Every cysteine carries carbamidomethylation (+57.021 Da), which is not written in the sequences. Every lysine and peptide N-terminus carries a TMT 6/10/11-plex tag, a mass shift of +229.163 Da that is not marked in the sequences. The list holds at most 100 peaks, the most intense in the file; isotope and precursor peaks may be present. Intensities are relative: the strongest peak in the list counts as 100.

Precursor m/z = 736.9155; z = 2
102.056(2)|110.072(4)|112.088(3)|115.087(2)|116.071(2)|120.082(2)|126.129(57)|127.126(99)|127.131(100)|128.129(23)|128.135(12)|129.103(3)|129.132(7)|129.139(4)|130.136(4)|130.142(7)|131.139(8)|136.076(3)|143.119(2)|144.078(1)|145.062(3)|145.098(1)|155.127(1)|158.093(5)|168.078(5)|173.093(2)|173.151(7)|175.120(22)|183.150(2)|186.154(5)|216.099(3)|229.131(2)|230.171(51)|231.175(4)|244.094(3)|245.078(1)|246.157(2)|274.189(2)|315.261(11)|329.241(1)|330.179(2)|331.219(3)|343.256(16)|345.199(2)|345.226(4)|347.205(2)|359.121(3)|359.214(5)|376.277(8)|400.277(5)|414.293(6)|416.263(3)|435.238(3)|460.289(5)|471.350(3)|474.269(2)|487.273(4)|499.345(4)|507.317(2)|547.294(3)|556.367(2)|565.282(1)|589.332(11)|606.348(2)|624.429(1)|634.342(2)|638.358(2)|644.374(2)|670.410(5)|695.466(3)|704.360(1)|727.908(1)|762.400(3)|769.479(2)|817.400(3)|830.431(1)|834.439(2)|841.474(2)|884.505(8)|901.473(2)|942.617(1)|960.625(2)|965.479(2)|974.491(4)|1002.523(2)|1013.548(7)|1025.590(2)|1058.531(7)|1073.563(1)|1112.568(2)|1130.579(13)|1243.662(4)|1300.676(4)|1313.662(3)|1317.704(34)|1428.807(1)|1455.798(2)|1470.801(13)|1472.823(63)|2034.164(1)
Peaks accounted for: 175.120 is y1 +R, 246.157 is y2 +A, 347.205 is y3 +T, 460.289 is y4 +I, 589.332 is y5 +E, 704.360 is y6 +D, 974.491 is y9 +GNV, 1073.563 is y10 +V, 1130.579 is y11 +G, 343.256 is b1 +L, 400.277 is b2 +G, 499.345 is b3 +V, 556.367 is b4 +G, 670.410 is b5 +N, 769.479 is b6 +V, 884.505 is b7 +D, 1013.548 is b8 +E, 158.093 is y1-NH3, 229.131 is y2-NH3, 330.179 is y3-NH3, 1112.568 is y11-H2O, 315.261 is a1, 471.350 is a3, 727.908 is p-H2O 2+, 1472.823 is p, 102.056 is imm. E, 112.088 is imm. R-NH3, 230.171 is intact tag, 126.129 is reporter, 127.126 is reporter, 127.131 is reporter, 128.129 is reporter, 128.135 is reporter, 129.132 is reporter, 129.139 is reporter, 130.136 is reporter, 130.142 is reporter, 131.139 is reporter, 231.175 is intact tag iso1
Call: LGVGNVDEITAR
Confidence in the match: secure
Theoretical neutral mass: 1471.8197 Da | Explained intensity: 74% | Bonds covered: 11 of 11 | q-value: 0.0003 | From protein: Adenylate kinase (adk, Q0KE20) | Observed mass: 1471.816 Da | Specificity: one end was not made by the enzyme | Stretches of unproven order: none

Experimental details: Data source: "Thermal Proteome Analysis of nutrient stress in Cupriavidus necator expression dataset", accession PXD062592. The sample comes from Cupriavidus necator H16. Conditions of this sample: strain: H16; material: cells. Protein digestion was performed with trypsin. For these measurements the instrument was Q Exactive. Fragment peaks have been charge-reduced to 1+ wherever their charge could be determined.